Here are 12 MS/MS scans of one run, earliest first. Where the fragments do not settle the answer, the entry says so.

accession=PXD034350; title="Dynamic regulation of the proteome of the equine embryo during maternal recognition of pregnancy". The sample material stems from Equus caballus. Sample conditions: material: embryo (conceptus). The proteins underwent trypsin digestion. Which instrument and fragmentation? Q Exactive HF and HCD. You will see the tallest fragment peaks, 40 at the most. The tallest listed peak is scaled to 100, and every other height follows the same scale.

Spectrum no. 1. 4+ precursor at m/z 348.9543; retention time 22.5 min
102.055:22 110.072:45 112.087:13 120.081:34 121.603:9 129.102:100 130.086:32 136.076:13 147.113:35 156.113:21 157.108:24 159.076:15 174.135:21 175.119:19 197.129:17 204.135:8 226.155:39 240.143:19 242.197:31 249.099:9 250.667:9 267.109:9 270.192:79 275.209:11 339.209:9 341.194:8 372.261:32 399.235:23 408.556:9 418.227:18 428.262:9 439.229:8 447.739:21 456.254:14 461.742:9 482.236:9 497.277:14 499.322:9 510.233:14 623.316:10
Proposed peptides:
1. RLE[Carbamidomethyl]IEHSVPKK, probability 0.25
2. RLEIEH[Carbamidomethyl]SVPKK, probability 0.25
3. RLEIE[Carbamidomethyl]HSVPKK, probability 0.15
4. [Carbamidomethyl]-RLEIEHSVPKK, probability 0.10
These differ only in where the modification sits.
Precursor neutral mass: 1391.788 Da
Fragment annotation, taking the likeliest candidate: imm. E at 102.055 | imm. H at 110.072 | imm. R-NH3 at 112.087 | y1-H2O at 129.102 | y1-NH3 at 130.086 | y1 at 147.113 | a2 at 242.197 | b2 at 270.192 | y2 at 275.209 | y6-H2O++ at 339.209 | y3 at 372.261 | b6++ at 418.227 | a3 at 428.262 | b3-NH3 at 439.229 | b3 at 456.254 | b7++ at 461.742

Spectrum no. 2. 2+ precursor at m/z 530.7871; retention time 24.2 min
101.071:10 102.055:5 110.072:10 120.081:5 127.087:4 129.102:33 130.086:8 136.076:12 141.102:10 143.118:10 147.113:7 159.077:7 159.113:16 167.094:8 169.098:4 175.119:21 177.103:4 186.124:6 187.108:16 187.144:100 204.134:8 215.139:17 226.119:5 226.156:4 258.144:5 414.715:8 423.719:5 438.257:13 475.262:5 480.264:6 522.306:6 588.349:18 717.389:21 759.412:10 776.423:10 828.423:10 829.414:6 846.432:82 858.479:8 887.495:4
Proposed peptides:
1. TIEELRD[Carbamidomethyl]K, probability 0.70
Precursor neutral mass: 1059.560 Da
Fragment annotation: imm. E at 102.055 | y1-H2O at 129.102 | y1-NH3 at 130.086 | y1 at 147.113 | a2 at 187.144 | b2 at 215.139 | y6-H2O++ at 414.715 | y6++ at 423.719 | y3 at 475.262 | y7++ at 480.264 | y4 at 588.349 | y5 at 717.389 | y6-H2O at 828.423 | y6 at 846.432

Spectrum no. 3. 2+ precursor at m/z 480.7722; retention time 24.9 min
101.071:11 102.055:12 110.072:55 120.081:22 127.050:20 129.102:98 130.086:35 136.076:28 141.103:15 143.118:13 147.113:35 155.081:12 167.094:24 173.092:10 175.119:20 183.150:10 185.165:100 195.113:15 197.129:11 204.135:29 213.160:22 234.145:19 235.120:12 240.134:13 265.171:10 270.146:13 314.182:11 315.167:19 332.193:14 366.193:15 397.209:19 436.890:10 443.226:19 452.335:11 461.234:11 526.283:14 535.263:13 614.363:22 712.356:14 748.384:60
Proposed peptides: unknown
Precursor neutral mass: 959.530 Da

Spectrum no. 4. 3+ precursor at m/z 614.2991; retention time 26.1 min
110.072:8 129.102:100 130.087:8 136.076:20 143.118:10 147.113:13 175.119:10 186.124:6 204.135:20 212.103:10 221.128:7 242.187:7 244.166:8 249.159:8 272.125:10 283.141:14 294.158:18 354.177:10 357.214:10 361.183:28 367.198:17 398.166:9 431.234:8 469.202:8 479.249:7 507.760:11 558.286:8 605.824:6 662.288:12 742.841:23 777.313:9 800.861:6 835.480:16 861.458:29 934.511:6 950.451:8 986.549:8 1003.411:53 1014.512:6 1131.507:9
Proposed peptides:
1. IKDPNAAKPEDWDE[Carbamidomethyl]R, probability 0.90
PTMs: carbamidomethylation on E14; Calculated monoisotopic mass: 1839.8751 Da; Precursor neutral mass: 1839.875 Da
Fragment annotation: y1 at 175.119 | b2 at 242.187 | internal PNA at 283.141 | internal PNAA at 354.177 | b3 at 357.214 | y2 at 361.183 | internal DPNA at 398.166 | y4 at 662.288 | y12++ at 742.841 | y5 at 777.313 | y7 at 1003.411 | y8 at 1131.507

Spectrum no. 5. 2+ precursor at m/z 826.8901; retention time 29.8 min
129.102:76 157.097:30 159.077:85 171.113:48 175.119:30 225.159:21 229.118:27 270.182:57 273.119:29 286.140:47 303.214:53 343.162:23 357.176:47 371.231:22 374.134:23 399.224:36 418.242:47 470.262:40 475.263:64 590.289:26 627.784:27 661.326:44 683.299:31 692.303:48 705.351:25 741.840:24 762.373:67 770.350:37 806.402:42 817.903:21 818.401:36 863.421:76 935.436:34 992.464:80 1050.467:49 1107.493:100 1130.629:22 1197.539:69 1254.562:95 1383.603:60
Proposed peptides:
1. LGVEFDETTADD[Carbamidomethyl]RK, probability 0.40
2. LGVEFDETTAD[Carbamidomethyl]DRK, probability 0.30
These differ only in where the modification sits.
Precursor neutral mass: 1651.766 Da
Fragment annotation, taking the likeliest candidate: y1-H2O at 129.102 | internal GV at 157.097 | b2 at 171.113 | internal VE at 229.118 | b3 at 270.182 | internal GVE at 286.140 | y2 at 303.214 | a4 at 371.231 | b4 at 399.224 | y3 at 475.263 | y4 at 590.289 | y10++ at 627.784 | b6 at 661.326 | y11-H2O++ at 683.299 | y11++ at 692.303 | y12++ at 741.840 | y6 at 762.373 | y13++ at 770.350 | y7 at 863.421 | b9 at 992.464 | y9 at 1107.493 | y10 at 1254.562 | y11 at 1383.603

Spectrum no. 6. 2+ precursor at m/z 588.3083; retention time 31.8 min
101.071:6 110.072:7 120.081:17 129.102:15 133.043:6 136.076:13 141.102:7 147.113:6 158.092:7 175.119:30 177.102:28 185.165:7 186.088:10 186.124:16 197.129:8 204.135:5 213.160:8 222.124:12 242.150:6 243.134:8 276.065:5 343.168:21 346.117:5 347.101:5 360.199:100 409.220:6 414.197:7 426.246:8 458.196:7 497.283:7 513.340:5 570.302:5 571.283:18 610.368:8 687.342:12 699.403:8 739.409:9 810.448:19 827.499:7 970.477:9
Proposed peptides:
1. [Carbamidomethyl]-KITIADC[Carbamidomethyl]GQI, probability 0.25
2. K[Carbamidomethyl]ITIADC[Carbamidomethyl]GQI, probability 0.05
These differ only in where the modification sits.
Precursor neutral mass: 1174.602 Da
Fragment annotation, taking the likeliest candidate: imm. Q at 101.071 | imm. C(cam) at 133.043 | b1 at 186.124 | y2-H2O at 242.150 | y2-NH3 at 243.134 | b4 at 513.340 | b6 at 699.403

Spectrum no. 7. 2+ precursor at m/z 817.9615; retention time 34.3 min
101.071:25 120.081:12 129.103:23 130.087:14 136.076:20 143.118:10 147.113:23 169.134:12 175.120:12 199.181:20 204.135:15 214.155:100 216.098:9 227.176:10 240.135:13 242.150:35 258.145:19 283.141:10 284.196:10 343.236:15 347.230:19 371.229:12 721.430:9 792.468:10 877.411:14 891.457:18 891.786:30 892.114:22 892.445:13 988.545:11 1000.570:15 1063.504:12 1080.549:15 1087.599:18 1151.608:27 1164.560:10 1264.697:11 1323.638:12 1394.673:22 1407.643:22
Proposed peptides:
1. ISGLIYEE[Carbamidomethyl]TRGVLK, probability 0.20
2. ISGLIYE[Carbamidomethyl]ETRGVLK, probability 0.20
These differ only in where the modification sits.
Precursor neutral mass: 1633.908 Da
Fragment annotation, taking the likeliest candidate: y1-H2O at 129.103 | y1-NH3 at 130.087 | imm. Y at 136.076 | y1 at 147.113 | b3-H2O at 240.135 | b3 at 258.145 | internal GLI at 284.196 | a4 at 343.236 | b4 at 371.229 | y8 at 988.545 | y9 at 1151.608 | y10 at 1264.697

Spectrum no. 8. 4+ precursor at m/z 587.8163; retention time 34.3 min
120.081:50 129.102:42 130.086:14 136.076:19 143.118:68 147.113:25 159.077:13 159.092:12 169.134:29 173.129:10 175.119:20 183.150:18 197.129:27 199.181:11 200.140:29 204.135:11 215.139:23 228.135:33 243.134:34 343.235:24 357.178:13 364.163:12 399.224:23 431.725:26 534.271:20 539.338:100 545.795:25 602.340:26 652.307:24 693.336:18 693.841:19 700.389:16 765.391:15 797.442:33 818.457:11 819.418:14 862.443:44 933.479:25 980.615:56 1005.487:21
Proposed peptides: unidentified
Precursor neutral mass: 2347.236 Da

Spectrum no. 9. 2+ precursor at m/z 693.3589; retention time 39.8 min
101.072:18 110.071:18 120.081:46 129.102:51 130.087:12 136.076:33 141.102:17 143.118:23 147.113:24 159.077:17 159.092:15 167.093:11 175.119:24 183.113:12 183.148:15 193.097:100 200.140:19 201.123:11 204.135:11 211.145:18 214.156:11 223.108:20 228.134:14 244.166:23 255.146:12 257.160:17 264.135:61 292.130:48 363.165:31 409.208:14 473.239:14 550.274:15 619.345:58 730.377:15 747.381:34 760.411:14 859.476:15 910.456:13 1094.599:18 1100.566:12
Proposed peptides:
1. [Carbamidomethyl]-YAALYQPLFDK, probability 0.65
Precursor neutral mass: 1384.703 Da
Fragment annotation: imm. Q at 101.072 | imm. F at 120.081 | y1-H2O at 129.102 | y1-NH3 at 130.087 | imm. Y at 136.076 | y1 at 147.113 | internal PL-CO at 183.148 | a1 at 193.097 | internal PL at 211.145 | a2 at 264.135 | b2 at 292.130 | b3 at 363.165 | y3 at 409.208 | internal PLFD at 473.239 | y5 at 619.345 | y6-NH3 at 730.377 | y7 at 910.456 | y9 at 1094.599

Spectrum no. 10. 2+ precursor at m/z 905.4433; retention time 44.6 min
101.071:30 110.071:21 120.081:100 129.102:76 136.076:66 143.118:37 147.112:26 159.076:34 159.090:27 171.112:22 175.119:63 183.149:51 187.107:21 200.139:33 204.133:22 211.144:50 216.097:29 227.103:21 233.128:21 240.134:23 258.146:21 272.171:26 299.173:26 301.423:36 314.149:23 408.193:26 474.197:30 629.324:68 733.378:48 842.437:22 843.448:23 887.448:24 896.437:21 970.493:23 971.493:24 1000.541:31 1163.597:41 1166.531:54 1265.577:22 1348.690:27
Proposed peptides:
1. DAFQNAYLE[Carbamidomethyl]LGGLGER, probability 0.20
2. DAFQNAYLELGGLGE[Carbamidomethyl]R, probability 0.20
These differ only in where the modification sits.
Precursor neutral mass: 1808.872 Da
Fragment annotation, taking the likeliest candidate: imm. Q at 101.071 | imm. F at 120.081 | imm. Y at 136.076 | a2 at 159.076 | y1 at 175.119 | y8 at 887.448 | precursor-H2O++ at 896.437 | y9 at 1000.541 | y10 at 1163.597 | y12 at 1348.690

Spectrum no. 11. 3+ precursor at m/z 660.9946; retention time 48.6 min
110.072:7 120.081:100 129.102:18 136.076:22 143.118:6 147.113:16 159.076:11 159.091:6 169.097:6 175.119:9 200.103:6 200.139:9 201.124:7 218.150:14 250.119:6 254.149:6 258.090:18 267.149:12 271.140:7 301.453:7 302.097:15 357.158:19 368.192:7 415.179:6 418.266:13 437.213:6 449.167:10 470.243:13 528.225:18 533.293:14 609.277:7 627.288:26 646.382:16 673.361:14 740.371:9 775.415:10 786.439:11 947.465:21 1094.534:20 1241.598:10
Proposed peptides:
1. QAAPC[Carbamidomethyl]VLFFD[Carbamidomethyl]ELDSIAK, probability 0.70
2. QAAPC[Carbamidomethyl]VLFFDE[Carbamidomethyl]LDSIAK, probability 0.05
These differ only in where the modification sits.
Precursor neutral mass: 1979.962 Da
Fragment annotation, taking the likeliest candidate: imm. F at 120.081 | y1-H2O at 129.102 | y1 at 147.113 | internal AP at 169.097 | b2 at 200.103 | y2-H2O at 200.139 | y2-NH3 at 201.124 | y2 at 218.150 | internal PC[Carbamidomethyl] at 258.090 | y5++ at 267.149 | b3 at 271.140 | internal D[Carbamidomethyl]E at 302.097 | internal PC[Carbamidomethyl]V at 357.158 | b4 at 368.192 | internal D[Carbamidomethyl]EL at 415.179 | y4 at 418.266 | internal FD[Carbamidomethyl]E at 449.167 | internal PC[Carbamidomethyl]VL at 470.243 | b5 at 528.225 | y5 at 533.293 | b6-H2O at 609.277 | b6 at 627.288 | y6 at 646.382 | b7 at 740.371 | y7 at 775.415 | y8 at 947.465 | y9 at 1094.534 | y10 at 1241.598

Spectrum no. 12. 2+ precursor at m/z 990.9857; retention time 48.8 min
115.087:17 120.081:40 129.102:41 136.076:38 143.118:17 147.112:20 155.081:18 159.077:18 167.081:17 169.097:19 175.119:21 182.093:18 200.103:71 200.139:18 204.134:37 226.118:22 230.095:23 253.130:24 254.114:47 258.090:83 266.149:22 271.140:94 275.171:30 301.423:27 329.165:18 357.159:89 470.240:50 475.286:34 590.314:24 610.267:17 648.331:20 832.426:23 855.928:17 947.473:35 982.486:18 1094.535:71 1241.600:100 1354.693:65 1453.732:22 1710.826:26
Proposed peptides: no peptide assigned
Precursor neutral mass: 1979.957 Da